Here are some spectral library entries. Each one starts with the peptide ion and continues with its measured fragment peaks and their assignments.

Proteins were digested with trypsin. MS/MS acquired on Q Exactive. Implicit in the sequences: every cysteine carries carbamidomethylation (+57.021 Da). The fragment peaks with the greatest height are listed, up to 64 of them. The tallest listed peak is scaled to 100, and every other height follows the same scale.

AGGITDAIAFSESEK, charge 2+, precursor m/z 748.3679
115.087 | 5
120.081 | 7 [Imm-F]
129.102 | 9 [y1-H2O]
130.086 | 6 [y1-NH3]
143.082 | 10
143.118 | 11
147.113 | 8 [y1]
157.134 | 47
173.092 | 17
185.129 | 78
186.088 | 8 [b3]
201.087 | 31
211.144 | 3
217.082 | 6
241.082 | 4
256.166 | 20
259.093 | 8
262.140 | 27
271.177 | 17
272.125 | 7
277.120 | 7
288.120 | 4
297.156 | 4
330.130 | 9
333.123 | 5
357.215 | 5
363.188 | 7 [y3]
367.125 | 3
373.172 | 17
385.136 | 3
385.210 | 7
389.599 | 3
391.182 | 13
392.145 | 10
401.168 | 6
418.211 | 3
444.156 | 7
446.208 | 6
487.253 | 6
538.251 | 84
557.240 | 7
562.255 | 3
573.200 | 3
579.263 | 15 [y5]
651.336 | 13
662.248 | 4
704.301 | 4
708.358 | 65
711.368 | 4
726.332 | 19 [y6]
797.368 | 46 [y7]
839.398 | 23
896.420 | 55
910.457 | 22 [y8]
981.485 | 16 [y9]
983.451 | 100
1094.482 | 28
1096.519 | 12 [y10]
1112.495 | 67
1197.565 | 34 [y11]
1223.527 | 14
1241.536 | 29
1312.571 | 43
1383.605 | 14
Posterior probability: 99%